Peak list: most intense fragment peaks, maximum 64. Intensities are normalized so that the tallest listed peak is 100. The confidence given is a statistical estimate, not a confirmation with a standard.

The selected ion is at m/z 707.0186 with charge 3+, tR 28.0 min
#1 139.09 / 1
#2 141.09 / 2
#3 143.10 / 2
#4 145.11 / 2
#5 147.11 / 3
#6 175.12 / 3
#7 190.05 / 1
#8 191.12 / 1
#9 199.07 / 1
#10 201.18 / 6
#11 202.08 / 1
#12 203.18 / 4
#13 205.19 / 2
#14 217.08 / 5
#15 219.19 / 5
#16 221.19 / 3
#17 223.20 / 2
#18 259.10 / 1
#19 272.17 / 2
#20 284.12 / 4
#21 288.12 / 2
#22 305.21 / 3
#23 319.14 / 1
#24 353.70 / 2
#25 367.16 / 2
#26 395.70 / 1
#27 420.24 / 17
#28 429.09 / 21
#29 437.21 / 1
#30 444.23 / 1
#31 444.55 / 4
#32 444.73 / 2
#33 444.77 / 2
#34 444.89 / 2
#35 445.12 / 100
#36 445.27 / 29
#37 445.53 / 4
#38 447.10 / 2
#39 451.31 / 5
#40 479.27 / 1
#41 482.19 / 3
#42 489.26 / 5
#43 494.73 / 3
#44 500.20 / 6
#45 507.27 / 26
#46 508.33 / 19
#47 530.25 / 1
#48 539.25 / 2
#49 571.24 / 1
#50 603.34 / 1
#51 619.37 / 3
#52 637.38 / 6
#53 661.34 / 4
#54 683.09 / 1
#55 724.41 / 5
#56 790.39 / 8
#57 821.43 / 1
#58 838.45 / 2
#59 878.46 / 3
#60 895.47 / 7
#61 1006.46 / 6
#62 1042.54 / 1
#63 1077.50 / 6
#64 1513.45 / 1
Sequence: (+304.21)-DSPGETDAFGNSEGK(+304.21)
Confidence: 99%
Formula: C75[13C]14H139N23[15N]2O34
Calculated mass: 2118.0327 Da
Precursor mass error: +0.6 ppm
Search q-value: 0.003
Residues the ladder does not order: P3-G4, T6-D7
Identified fragments: 259.10 -> int(GNS) | 284.12 -> int(PGE) | 288.12 -> int(GET) | 305.21 -> whole tag | 319.14 -> int(FGN) | 353.70 -> y4-H2O++ | 420.24 -> b1+ | 451.31 -> y1+ | 479.27 -> a2+ | 489.26 -> b2-H2O+ | 500.20 -> int(PGETD) | 507.27 -> b2+ | 508.33 -> y2+ | 571.24 -> int(PGETDA) | 619.37 -> y3-H2O+ | 637.38 -> y3+ | 661.34 -> b4+ | 724.41 -> y4+ | 790.39 -> b5+ | 821.43 -> y5-NH3+ | 838.45 -> y5+ | 895.47 -> y6+ | 1006.46 -> b7+ | 1042.54 -> y7+ | 1077.50 -> b8+

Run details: Source species: Rattus rattus. Conditions of this sample: material: INS-1E insulinoma cells; strain: INS-1E. Protein digestion was performed with trypsin. Recorded with HCD fragmentation (instrument: LTQ Orbitrap Velos).